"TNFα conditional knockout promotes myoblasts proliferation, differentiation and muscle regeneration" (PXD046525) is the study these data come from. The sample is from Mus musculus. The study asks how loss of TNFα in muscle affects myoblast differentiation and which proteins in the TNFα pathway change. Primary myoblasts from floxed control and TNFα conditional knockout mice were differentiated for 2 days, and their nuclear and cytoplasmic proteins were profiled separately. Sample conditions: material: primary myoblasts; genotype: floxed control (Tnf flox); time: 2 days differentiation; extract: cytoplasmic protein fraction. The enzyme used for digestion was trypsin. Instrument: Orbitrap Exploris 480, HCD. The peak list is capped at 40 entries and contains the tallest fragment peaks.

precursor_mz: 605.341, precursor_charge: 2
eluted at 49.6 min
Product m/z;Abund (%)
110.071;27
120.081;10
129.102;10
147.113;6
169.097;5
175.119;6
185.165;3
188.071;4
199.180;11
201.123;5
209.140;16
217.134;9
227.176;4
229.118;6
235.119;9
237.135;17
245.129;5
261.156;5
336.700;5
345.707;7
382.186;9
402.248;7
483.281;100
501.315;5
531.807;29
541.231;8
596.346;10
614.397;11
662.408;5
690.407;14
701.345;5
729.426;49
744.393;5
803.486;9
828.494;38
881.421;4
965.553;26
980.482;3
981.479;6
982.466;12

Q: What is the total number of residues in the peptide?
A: It contains 10 residues.

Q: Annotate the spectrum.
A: 175.119 y1 +R; 402.248 y3 +VQ; 501.315 y4 +V; 614.397 y5 +L; 729.426 y6 +D; 828.494 y7 +V; 965.553 y8 +H; 483.281 y8²⁺; 531.807 y9²⁺ +P; 245.129 b2 +FP; 382.186 b3 +H; 217.134 a2; 201.123 int. DL-CO; 209.140 int. HV-CO; 229.118 int. DL; 235.119 int. PH; 237.135 int. HV; 110.071 imm H; 120.081 imm F

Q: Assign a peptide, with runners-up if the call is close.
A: FPHVDLVVQR
Probability: 0.99

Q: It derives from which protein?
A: Protein Niban 1 (Niban1, Q3UW53), residues 428 to 437.

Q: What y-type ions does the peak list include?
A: y1, y3, y4, y5, y6, y7, y8 and y9.

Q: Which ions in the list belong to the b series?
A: b2 and b3.